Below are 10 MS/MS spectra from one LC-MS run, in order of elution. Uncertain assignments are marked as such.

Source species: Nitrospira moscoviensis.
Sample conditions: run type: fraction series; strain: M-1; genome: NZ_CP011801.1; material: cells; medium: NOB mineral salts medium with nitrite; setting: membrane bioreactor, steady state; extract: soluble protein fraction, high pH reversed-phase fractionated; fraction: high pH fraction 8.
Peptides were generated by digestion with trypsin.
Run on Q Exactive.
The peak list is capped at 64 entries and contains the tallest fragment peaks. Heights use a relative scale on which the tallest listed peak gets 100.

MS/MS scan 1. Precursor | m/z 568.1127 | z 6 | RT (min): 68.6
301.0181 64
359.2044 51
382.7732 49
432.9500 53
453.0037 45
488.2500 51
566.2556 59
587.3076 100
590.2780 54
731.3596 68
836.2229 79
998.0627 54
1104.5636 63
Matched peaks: 359.2044 is y3, 488.2500 is y4, 731.3596 is y6, 1104.5636 is y9, 566.2556 is b5
Candidate peptides:
1. AHLEDAGFVVHHTAPHWVYMPYLKDEPSR with an M+1 precursor - 60%

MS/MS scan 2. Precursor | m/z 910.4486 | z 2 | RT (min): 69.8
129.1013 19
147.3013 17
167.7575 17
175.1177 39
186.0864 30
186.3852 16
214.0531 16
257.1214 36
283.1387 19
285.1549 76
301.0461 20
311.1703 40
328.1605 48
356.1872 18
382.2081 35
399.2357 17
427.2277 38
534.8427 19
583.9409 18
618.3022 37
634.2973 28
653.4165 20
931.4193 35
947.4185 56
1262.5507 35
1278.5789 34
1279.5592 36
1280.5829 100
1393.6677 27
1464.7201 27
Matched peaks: 175.1177 is y1, 634.2973 is y4, 947.4185 is y7, 1280.5829 is y10, 1393.6677 is y11, 1464.7201 is y12, 285.1549 is b3, 356.1872 is b4, 427.2277 is b5, 129.1013 is a2, 399.2357 is a5, 186.0864 is int GQ, 257.1214 is int GQA, 328.1605 is int GQAA
Candidate peptides:
1. VGQAAIGYIPTDQEW[+15.9949]R - 35%

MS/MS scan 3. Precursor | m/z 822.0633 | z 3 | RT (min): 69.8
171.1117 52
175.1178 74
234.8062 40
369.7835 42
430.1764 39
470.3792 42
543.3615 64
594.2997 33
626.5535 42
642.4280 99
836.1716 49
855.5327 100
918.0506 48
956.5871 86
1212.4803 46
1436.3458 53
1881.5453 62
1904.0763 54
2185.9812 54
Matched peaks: 175.1178 is y1, 543.3615 is y5, 642.4280 is y6, 855.5327 is y9, 956.5871 is y10, 171.1117 is b2, 1212.4803 is b12
Candidate peptides:
1. AVVEGTGDHGC[+57.0215]EYMTGGVVVVLGR with an M+2 precursor - 90%
PTMs: carbamidomethylation on C11 | Formula: C104H168N30O35S2 | Calculated monoisotopic mass: 2461.1730 Da

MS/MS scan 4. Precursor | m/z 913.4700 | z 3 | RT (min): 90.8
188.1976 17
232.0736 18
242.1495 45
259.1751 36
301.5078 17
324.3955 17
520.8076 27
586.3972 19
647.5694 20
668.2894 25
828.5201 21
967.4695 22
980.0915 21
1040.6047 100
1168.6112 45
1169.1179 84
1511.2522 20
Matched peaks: 586.3972 is y5, 828.5201 is y7, 1040.6047 is y9, 520.8076 is y9²⁺, 1168.6112 is y22²⁺, 242.1495 is b3, 232.0736 is int AC[+57.0215], 1169.1179 is y22²⁺+i
Candidate peptides:
1. GIAC[+57.0215]PPAADTDLSVLTDPDELGLIRK with an M+1 precursor - 60%

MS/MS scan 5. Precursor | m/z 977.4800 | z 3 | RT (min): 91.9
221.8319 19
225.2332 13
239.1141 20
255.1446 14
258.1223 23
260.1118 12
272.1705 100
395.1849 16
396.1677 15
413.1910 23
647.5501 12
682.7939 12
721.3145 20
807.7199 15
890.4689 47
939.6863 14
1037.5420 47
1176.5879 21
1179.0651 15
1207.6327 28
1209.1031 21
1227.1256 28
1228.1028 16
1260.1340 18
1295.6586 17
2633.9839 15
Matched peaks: 272.1705 is y2, 890.4689 is y8, 1037.5420 is y9, 1207.6327 is y11, 413.1910 is b3, 255.1446 is y2-NH3, 258.1223 is b2-H2O, 395.1849 is b3-H2O, 396.1677 is b3-NH3, 239.1141 is int HT
Candidate peptides:
1. QFHTFSNDRELTVM[+15.9949]GLFGSFVVEPR with an M+1 precursor - 60%

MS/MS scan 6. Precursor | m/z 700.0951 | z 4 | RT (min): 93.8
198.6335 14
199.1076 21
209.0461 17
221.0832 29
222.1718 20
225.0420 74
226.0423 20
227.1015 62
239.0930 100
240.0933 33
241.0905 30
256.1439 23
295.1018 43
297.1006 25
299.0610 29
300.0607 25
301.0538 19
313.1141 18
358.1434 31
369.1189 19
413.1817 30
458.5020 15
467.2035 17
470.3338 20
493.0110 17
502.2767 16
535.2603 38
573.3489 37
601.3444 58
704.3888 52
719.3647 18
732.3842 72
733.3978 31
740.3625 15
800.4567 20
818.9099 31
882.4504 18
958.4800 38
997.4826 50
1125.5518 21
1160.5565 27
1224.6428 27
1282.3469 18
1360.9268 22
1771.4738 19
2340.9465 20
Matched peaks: 535.2603 is y4, 882.4504 is y7, 997.4826 is y8, 1224.6428 is y10, 818.9099 is y13²⁺, 502.2767 is b4, 601.3444 is b5, 732.3842 is b6, 958.4800 is b8, 1160.5565 is b10, 573.3489 is a5, 704.3888 is a6, 358.1434 is int MPE, 413.1817 is int PWE
Candidate peptides:
1. RPFTVMPEMAPWEVKDYALSWSR with an M+1 precursor - 90%
PTMs: none | Formula: C129H190N32O34S2 | Calculated monoisotopic mass: 2795.3564 Da

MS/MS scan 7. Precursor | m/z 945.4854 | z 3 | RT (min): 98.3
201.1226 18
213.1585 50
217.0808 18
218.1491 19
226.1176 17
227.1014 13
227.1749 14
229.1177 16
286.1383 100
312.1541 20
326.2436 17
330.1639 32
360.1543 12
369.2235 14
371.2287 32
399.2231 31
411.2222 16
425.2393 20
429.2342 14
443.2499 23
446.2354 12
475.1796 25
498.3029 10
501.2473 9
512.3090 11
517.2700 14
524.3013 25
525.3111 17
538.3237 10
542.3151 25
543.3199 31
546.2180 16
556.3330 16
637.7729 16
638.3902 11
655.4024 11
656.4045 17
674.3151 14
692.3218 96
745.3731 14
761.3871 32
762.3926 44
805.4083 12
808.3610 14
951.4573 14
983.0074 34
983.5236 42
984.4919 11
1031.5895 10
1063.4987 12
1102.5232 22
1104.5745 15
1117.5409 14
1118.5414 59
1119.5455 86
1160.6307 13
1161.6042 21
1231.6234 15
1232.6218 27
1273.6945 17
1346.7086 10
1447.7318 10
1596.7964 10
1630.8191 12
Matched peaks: 218.1491 is y2, 692.3218 is y6, 805.4083 is y7, 1063.4987 is y9, 983.0074 is y17²⁺, 1104.5745 is y20²⁺, 286.1383 is b3, 399.2231 is b4, 512.3090 is b5, 201.1226 is y2-NH3, 674.3151 is y6-H2O, 371.2287 is a4, 360.1543 is int PFD, 475.1796 is int PFDD, 546.2180 is int PFDDA
Candidate peptides:
1. AVDLIN[+0.9840]AGDPDRPPLIIEEIPFDDAK - 20%
2. AVDLINAGDPDRPPLIIEEIPFDDAK with an M+1 precursor - 15%

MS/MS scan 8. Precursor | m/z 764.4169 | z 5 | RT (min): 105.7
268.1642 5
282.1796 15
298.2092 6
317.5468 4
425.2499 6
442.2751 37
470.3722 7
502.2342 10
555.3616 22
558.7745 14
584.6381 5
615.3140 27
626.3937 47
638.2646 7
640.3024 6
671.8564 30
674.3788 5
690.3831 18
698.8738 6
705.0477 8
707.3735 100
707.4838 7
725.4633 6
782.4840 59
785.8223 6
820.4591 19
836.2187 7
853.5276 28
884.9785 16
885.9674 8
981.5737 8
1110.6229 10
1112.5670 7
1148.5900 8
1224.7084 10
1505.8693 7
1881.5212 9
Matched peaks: 442.2751 is y4, 555.3616 is y5, 626.3937 is y6, 725.4633 is y7, 782.4840 is y8, 853.5276 is y9, 981.5737 is y10, 1110.6229 is y11, 502.2342 is b9²⁺, 558.7745 is b10²⁺, 615.3140 is b11²⁺, 671.8564 is b12²⁺, 707.3735 is b13²⁺, 820.4591 is b15²⁺, 884.9785 is b16²⁺, 425.2499 is y4-NH3, 1112.5670 is b21-NH3²⁺, 268.1642 is int PAV, 282.1796 is int PAL, 298.2092 is int LLA
Candidate peptides:
1. SHQGIDVEHLLLALLEQEGGTAPALLEQAGVALPAVR with an M+2 precursor - 90%
PTMs: none | Formula: C169H279N47O53 | Calculated monoisotopic mass: 3815.0581 Da

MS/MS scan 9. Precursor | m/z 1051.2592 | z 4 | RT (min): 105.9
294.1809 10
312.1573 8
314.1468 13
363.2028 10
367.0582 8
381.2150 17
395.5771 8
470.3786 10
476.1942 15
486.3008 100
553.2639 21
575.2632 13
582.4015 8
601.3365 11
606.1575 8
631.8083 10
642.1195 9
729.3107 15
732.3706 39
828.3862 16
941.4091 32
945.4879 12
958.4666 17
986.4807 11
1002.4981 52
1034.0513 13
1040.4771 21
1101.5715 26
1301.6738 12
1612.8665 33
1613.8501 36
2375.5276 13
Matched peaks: 486.3008 is y4, 601.3365 is y5, 732.3706 is y6, 945.4879 is y8, 1002.4981 is y9, 1101.5715 is y10, 1301.6738 is y12, 1612.8665 is y15, 312.1573 is int VPD, 476.1942 is int PFC[+57.0215]A, 553.2639 is int PDPATA, 575.2632 is int PFC[+57.0215]AV
Candidate peptides:
1. AINN[+0.9840]SDM[+15.9949]LVVPDPATAC[+57.0215]LDPFC[+57.0215]AVPTLSLVGNVMDPITR with an M+1 precursor - 25%
2. AIN[+0.9840]NSDM[+15.9949]LVVPDPATAC[+57.0215]LDPFC[+57.0215]AVPTLSLVGNVMDPITR with an M+1 precursor - 25%

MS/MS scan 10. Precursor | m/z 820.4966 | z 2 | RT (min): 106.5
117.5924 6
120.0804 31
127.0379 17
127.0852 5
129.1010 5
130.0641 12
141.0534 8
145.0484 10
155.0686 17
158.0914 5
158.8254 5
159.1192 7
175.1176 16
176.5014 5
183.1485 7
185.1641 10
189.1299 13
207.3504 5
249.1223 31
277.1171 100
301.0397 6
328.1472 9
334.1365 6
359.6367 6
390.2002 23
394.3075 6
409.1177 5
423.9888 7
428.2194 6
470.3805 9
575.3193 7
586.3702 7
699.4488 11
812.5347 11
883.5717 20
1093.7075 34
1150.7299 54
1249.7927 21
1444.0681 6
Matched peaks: 175.1176 is y1, 586.3702 is y5, 699.4488 is y6, 812.5347 is y7, 883.5717 is y8, 1093.7075 is y10, 1150.7299 is y11, 1249.7927 is y12, 277.1171 is b2, 390.2002 is b3, 158.0914 is y1-NH3, 249.1223 is a2, 120.0804 is immonium F
Candidate peptides:
1. FEIVGPLALLNLLAR with an M+1 precursor - 99%
PTMs: none | Formula: C78H131N19O19 | Calculated monoisotopic mass: 1637.9869 Da